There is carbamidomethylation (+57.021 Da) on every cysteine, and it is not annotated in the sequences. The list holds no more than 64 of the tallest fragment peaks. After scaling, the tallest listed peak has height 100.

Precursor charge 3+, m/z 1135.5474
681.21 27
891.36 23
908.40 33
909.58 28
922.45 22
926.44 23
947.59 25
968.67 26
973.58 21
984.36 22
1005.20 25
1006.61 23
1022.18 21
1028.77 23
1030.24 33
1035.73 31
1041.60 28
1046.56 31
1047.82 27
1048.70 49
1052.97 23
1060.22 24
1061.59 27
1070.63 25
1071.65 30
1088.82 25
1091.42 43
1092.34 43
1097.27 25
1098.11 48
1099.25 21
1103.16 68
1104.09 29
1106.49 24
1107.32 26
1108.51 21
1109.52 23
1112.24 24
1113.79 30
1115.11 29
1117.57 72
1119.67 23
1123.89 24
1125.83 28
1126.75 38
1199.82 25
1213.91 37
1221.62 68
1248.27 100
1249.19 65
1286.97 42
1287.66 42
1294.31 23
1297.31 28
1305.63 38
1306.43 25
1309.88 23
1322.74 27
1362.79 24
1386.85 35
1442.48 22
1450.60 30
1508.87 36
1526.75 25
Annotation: y5 at 681.21; y18²⁺ at 1048.70; y19²⁺ +V at 1098.11; y23²⁺ at 1305.63; y27³⁺ at 1030.24; b9 at 1006.61; b28³⁺ at 1028.77; b8-H2O at 891.36; y26³⁺ or b27-H2O³⁺ at 984.36
Peptide matches:
#1 MGEHNLLNPGFVGPLVNIHTGDTFYFPN(deam)FR, probability 0.20
#2 MGEHNLLNPGFVGPLVN(deam)IHTGDTFYFPNFR, probability 0.10
#3 none of these, probability 0.70
Positional isomers that this scan does not fully resolve.
Observed mass: 3403.620 Da

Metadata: Sample details: run type: standard; material: synthetic tryptic peptide pool. Measured on Orbitrap Fusion ETD (CID). Fragment masses are of low resolution, good to about 0.5 m/z. Source: synthetic peptides.